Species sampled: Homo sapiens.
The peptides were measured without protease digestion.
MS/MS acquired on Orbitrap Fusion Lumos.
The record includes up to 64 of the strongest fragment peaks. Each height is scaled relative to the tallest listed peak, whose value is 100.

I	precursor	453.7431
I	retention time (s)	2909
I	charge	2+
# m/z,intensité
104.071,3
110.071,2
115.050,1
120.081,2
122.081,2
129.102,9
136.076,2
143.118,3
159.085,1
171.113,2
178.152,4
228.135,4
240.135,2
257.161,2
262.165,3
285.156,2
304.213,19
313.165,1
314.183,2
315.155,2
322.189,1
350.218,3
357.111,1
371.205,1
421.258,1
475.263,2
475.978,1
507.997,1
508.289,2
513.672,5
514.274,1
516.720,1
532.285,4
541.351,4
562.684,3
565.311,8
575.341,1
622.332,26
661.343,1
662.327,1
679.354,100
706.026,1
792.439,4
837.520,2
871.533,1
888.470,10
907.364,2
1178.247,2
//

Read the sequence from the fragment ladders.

The neutral mass calculated from the precursor m/z 453.7431 and charge 2+ is 905.472 Da.

y series (read from the C-terminus; start 19.018, water plus a proton):
y2 322.189: +303.171 = a mass that would fit F + R
y3 421.258: +99.069 = V
y4 508.289: +87.031 = S
y5 565.311: +57.022 = G
y6 622.332: +57.021 = G
y7 679.354: +57.022 = G
y8 792.439: +113.085 = L/I
From the end of the y ladder to the whole peptide (MH+): 114.04 = a mass that would fit N, or G + G

Reading the b ions from the N-terminus, with a proton (1.007) as the start:
b ion 115.050: +114.043 = a mass that would fit N, or G + G
b ion 228.135: +113.085 = L/I
b ion 285.156: +57.021 = G

These steps get as far as [114.043 Da]LGGGSV[303.171 Da], leaving the gaps open. L stands for leucine or isoleucine, which have the same mass.

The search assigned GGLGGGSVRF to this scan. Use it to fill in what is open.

GG accounts for the 114.043 gap (calc. 114.043).
RF accounts for the 303.171 gap (calc. 303.170).
The peptide's calculated mass is 905.472 Da.

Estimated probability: 99%
Marked peaks: 115.050 b2; 120.081 F immonium; 143.118 int. GL-CO; 171.113 int. GL; 228.135 b3; 257.161 a4; 285.156 b4; 322.189 y2; 371.205 b9^2; 421.258 y3; 508.289 y4; 565.311 y5; 622.332 y6; 661.343 y7-H2O; 662.327 y7-NH3; 679.354 y7; 792.439 y8